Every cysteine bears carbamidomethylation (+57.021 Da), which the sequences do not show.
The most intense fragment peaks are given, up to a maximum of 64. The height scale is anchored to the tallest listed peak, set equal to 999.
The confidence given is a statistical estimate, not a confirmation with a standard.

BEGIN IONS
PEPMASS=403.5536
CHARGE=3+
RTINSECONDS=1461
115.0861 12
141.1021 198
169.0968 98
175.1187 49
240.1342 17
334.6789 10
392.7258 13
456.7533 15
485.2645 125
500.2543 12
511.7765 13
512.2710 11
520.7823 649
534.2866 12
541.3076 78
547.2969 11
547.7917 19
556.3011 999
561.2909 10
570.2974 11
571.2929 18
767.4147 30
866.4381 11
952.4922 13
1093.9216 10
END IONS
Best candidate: PAAGQSRPPTAR - 99%
PTMs: none
Error: -2.6 ppm
Explained intensity: 96%
Cleavages seen: 7 of 11
Protein's organism: Homo sapiens
Measured neutral mass: 1207.639 Da
Identified fragments: 556.3011 is y11^2 | 520.7823 is y10^2 | 141.1021 is a2 | 485.2645 is y9^2 | 169.0968 is b2 | 541.3076 is y5 | 175.1187 is y1 | 767.4147 is y7-NH3 | 547.7917 is y11-NH3^2 | 240.1342 is b3 | 456.7533 is y8^2 | 952.4922 is y9-NH3 | 511.7765 is y10-H2O^2 | 392.7258 is y7^2 | 512.2710 is y10-NH3^2 | 547.2969 is y11-H2O^2 | 334.6789 is b7^2

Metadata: This one is from Homo sapiens. The proteins had been digested by trypsin. Precursor fragmentation: HCD.